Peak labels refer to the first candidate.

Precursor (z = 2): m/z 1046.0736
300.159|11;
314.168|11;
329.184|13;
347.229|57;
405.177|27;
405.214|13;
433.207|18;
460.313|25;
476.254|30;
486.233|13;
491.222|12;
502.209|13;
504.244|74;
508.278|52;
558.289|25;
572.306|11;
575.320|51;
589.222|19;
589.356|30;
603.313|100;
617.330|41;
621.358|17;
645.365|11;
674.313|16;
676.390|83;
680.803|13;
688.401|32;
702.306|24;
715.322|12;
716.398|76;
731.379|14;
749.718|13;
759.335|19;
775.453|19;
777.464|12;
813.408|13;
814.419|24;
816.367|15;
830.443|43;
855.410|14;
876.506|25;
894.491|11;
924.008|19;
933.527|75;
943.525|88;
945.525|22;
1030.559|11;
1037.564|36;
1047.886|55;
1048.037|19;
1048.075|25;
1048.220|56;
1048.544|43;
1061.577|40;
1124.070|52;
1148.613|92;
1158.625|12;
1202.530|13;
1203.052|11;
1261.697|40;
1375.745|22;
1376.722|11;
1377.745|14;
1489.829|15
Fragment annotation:
347.229  y3 +LSK
460.313  y4 +I
589.356  y5 +E
676.390  y6 +S
775.453  y7 +V
876.506  y8 +T
933.527  y9 +G
1061.577  y10 +Q
1148.613  y11 +S
1261.697  y12 +L
1375.745  y13 +N
894.491  y17^2+
433.207  b4
504.244  b5 +A
603.313  b6 +V
716.398  b7 +L
830.443  b8 +N
943.525  b9 +L
1030.559  b10 +S
1158.625  b11 +Q
486.233  b5-18
813.408  b8-17
405.214  a4
575.320  a6
688.401  a7
1037.564  precursor-17^2+
329.184  internal-LSQ
405.177  internal-FGEA
Top candidate: VFGEAVLNLSQGTVSEILSK (99%)
Mods: none
Monoisotopic mass: 2090.1259 Da
Precursor mass error: +3.2 ppm
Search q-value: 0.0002

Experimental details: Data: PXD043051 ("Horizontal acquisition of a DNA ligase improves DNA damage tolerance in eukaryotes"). The biological source of the sample is Adineta vaga. Sample conditions: material: whole animal soluble protein extract. The enzyme used for digestion was trypsin. Data were collected on timsTOF Pro.